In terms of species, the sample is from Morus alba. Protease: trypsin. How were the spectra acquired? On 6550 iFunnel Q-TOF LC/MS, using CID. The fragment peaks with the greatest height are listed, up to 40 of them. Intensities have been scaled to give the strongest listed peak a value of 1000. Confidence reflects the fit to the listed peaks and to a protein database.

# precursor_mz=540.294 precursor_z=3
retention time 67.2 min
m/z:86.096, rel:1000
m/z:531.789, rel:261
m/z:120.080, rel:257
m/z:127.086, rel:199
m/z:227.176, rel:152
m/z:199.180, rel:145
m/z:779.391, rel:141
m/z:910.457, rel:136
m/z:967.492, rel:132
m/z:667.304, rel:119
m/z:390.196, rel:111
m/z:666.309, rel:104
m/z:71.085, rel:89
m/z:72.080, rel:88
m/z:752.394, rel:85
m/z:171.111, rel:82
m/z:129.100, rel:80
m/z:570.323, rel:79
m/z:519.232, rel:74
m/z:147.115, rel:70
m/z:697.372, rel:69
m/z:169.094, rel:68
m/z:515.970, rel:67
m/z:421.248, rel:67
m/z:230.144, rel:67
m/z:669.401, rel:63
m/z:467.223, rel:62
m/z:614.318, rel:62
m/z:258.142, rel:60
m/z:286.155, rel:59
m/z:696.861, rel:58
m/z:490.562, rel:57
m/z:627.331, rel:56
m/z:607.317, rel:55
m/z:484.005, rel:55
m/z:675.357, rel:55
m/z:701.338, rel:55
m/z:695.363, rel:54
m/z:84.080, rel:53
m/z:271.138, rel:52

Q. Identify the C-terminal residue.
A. Lysine, i.e. K.

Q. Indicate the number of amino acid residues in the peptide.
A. Residues: 15.

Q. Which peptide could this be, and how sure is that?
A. LLTNAGVK[Carbamyl]LFEGEGK (prob. 90%)

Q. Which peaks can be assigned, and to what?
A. 72.080: V immonium, 84.080: K-NH3 immonium, 86.096: L/I immonium, 120.080: F immonium, 147.115: y1, 199.180: a2, 227.176: b2, 390.196: y4, 519.232: y5, 570.323: b6, 666.309: y6, 669.401: b7, 696.861: y13++, 779.391: y7

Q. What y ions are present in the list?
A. y1, y4, y5, y6, y7 and y13.

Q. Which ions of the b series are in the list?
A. b2, b6 and b7.